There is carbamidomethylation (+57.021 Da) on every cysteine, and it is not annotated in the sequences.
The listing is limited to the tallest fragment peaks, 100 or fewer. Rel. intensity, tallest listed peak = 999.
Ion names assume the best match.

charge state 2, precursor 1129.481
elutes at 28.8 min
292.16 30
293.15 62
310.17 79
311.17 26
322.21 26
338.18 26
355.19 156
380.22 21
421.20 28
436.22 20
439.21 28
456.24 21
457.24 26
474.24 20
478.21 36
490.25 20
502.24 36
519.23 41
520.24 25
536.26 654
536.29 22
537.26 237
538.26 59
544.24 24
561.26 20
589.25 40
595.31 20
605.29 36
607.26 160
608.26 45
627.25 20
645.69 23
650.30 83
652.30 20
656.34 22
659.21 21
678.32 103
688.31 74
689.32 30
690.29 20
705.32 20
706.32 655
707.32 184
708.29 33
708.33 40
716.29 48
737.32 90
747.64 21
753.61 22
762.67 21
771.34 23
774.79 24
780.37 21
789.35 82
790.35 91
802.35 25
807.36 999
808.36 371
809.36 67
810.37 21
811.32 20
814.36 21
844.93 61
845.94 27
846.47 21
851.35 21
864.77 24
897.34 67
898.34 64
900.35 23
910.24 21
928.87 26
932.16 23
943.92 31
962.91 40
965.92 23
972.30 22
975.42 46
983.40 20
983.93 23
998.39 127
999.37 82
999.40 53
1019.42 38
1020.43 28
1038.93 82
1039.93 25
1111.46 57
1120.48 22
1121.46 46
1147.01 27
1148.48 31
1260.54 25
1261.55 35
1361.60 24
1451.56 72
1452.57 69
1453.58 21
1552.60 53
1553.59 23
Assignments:
310.17 y2
439.21 y3
536.26 y4
650.30 y5
737.32 y6
897.34 y7
998.39 y8
1111.46 y9
1451.56 y12
1552.60 y13
478.21 b5
607.26 b6
706.32 b7
807.36 b8
1019.42 b10
1260.54 b12
1361.60 b13
292.16 y2-18
293.15 y2-17
519.23 y4-17
589.25 b6-18
688.31 b7-18
789.35 b8-18
790.35 b8-17
678.32 a7
608.26 b6+i
707.32 b7+i
808.36 b8+i
999.37 y8+i
1020.43 b10+i
1452.57 y12+i
1553.59 y13+i
Best hit: GFESGEVTPDQITCSNPEQY (secure, 99%)
PTMs: only the fixed ones
Calculated mass: 2256.9481 Da
Share of listed intensity explained: 66%
Bonds covered: 13 of 19
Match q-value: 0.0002
Protein match: Retinoschisin (RS1, O15537)
Taxon: Homo sapiens
Neutral mass: 2256.947 Da

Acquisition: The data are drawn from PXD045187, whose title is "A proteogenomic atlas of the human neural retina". The sample was obtained from Homo sapiens. Proteolysis: chymotrypsin. Spectrometer: timsTOF Pro 2. The fragment scans are low resolution (about ±0.5 m/z).